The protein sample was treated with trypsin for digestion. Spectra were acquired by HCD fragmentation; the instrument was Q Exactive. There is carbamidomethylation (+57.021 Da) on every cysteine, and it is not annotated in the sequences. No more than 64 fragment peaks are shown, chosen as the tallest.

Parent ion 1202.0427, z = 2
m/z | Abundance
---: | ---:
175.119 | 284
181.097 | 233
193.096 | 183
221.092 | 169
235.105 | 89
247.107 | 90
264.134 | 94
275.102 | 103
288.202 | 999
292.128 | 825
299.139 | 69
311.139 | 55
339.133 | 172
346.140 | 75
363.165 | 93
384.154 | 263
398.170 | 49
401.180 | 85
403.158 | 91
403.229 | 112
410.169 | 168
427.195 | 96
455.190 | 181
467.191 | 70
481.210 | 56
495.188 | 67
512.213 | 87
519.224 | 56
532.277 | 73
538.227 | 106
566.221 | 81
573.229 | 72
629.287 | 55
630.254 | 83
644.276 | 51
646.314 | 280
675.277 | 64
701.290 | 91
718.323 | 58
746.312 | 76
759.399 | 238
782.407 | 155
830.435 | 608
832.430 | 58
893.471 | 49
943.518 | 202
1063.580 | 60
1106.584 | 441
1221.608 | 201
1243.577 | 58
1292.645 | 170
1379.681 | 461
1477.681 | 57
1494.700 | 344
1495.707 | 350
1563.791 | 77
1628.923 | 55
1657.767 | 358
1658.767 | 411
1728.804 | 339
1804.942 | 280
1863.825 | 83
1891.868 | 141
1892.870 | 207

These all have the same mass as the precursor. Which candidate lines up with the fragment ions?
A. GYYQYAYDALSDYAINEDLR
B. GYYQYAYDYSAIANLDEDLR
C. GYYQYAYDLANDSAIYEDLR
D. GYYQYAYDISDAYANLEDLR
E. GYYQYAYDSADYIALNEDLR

(E)

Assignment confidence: confident
Fragment annotation: y1+ +R (175.12); y2+ +L (288.20); y3+ +D (403.23); y5+ +NE (646.31); y6+ +L (759.40); y7+ +A (830.44); y8+ +I (943.52); y9+ +Y (1106.58); y10+ +D (1221.61); y11+ +A (1292.65); y12+ +S (1379.68); y13+ +D (1494.70); y14+ +Y (1657.77); y15+ +A (1728.80); y16+ +Y (1891.87); b2+ +GY (221.09); b3+ +Y (384.15); b4+ +Q (512.21); b5+ +Y (675.28); b6+ +A (746.31); y5-NH3+ (629.29); y13-NH3+ (1477.68); b4-NH3+ (495.19); a2+ (193.10); a6+ (718.32); YA internal (235.11); YQ-CO internal (264.13); YQ internal (292.13); QYA internal (363.17); YAY internal (398.17); YYQ internal (455.19); y13+ M+1 (1495.71); y14+ M+1 (1658.77); y16+ M+1 (1892.87)